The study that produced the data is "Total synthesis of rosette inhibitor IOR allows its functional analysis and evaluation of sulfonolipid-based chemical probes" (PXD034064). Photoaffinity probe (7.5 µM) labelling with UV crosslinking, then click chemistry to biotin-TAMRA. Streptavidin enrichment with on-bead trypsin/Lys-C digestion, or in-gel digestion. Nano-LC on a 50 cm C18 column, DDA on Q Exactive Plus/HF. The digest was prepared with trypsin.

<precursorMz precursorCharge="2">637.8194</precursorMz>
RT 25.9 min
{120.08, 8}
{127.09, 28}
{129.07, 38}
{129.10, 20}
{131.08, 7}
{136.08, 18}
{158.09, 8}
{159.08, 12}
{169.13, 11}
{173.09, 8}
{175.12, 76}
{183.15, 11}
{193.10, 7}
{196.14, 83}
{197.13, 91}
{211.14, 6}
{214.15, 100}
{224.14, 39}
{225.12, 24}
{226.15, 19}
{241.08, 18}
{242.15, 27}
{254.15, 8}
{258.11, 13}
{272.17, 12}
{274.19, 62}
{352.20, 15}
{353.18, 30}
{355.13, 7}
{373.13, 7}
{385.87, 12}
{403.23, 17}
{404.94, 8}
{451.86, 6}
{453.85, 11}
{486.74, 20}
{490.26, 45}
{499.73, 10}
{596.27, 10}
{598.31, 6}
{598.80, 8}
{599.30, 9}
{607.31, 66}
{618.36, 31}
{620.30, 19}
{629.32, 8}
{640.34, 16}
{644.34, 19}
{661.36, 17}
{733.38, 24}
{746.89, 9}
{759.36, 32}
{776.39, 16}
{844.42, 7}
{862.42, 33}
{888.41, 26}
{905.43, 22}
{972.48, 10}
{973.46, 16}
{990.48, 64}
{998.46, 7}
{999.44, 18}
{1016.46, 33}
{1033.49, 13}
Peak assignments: 158.09 y1-NH3 | 175.12 y1 | 214.15 a2 | 224.14 b2-H2O | 225.12 b2-NH3 | 242.15 b2 | 258.11 int(QE) | 274.19 y2 | 352.20 b3-H2O | 353.18 b3-NH3 | 355.13 int(QED-H2O) | 373.13 int(QED) | 403.23 y3 | 490.26 y4 | 596.27 b5-H2O | 644.34 y5-NH3 | 661.36 y5 | 759.36 y6-NH3 | 776.39 y6 | 888.41 y7-NH3 | 905.43 y7 | 1016.46 y8-NH3 | 1033.49 y8
Suggested sequence: QIQEDK[Carbamyl]SEVR
Confidence: probable
PTMs: carbamylation on K6
Chemical formula: C51H87N17O21
Theoretical neutral mass: 1273.6262 Da
Matched intensity: 44%
Source protein: Beta-catenin-like protein 1 N-terminal domain-containing protein (PTSG_01681, F2TYM8)
Taxon: Salpingoeca rosetta
Measured neutral mass: 1273.624 Da